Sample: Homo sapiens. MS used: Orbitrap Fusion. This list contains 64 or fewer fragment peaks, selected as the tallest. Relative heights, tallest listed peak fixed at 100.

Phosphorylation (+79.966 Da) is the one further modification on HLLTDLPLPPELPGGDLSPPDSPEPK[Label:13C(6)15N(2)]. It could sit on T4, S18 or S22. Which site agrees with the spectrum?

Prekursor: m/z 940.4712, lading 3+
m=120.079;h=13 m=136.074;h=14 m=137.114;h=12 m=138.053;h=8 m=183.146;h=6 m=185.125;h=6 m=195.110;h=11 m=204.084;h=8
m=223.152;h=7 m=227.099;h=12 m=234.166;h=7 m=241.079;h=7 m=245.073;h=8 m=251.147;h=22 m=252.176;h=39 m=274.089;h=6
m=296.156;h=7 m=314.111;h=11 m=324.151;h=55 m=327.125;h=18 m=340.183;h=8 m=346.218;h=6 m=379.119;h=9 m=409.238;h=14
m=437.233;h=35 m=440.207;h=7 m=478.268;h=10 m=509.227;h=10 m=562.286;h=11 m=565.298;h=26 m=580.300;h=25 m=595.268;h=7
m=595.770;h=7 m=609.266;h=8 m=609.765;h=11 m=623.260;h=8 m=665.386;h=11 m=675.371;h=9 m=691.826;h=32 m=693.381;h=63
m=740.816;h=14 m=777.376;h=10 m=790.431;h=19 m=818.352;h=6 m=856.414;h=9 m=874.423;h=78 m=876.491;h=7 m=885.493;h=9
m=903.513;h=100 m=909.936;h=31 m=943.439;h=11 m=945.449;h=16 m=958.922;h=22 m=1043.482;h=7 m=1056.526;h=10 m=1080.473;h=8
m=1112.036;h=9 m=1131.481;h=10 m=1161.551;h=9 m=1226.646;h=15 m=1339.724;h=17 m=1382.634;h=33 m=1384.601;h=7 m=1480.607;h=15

The site of modification is S18; the peptide is HLLTDLPLPPELPGGDLS[Phospho]PPDSPEPK[Label:13C(6)15N(2)]. Evidence: y5 at 565.298, y7 at 777.376 and y8 at 874.423. Fits S18. Does not fit S22. Compatible with b6 at 693.381, b8 at 903.513 and y18^2 at 958.922: S18. Not compatible: T4.

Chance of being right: 99%
Peak annotations: y2 (252.176) | y4 (478.268) | y5 (565.298) | y7 (777.376) | y8 (874.423) | y14 (1480.607) | y14^2 (740.816) | y18^2 (958.922) | b2 (251.147) | b5 (580.300) | b6 (693.381) | b7 (790.431) | b8 (903.513) | b11 (1226.646) | b12 (1339.724) | y1-H2O (137.114) | y2-H2O (234.166) | y8-H2O (856.414) | y9-H3PO4 (943.439) | y10-H3PO4 (1056.526) | y14-H3PO4 (1382.634) | y14-H3PO4^2 (691.826) | y18-H3PO4^2 (909.936) | y21-NH3^2 (1112.036) | b3-H2O (346.218) | b5-H2O (562.286) | b6-H2O (675.371) | b8-H2O (885.493) | a2 (223.152) | a6 (665.386) | int. PP (195.110) | int. PE (227.099) | int. PPE (324.151) | int. PGGD (327.125) | int. PEL (340.183) | int. LPPE (437.233) | int. PGGDL (440.207) | int. PPDSPE (623.260)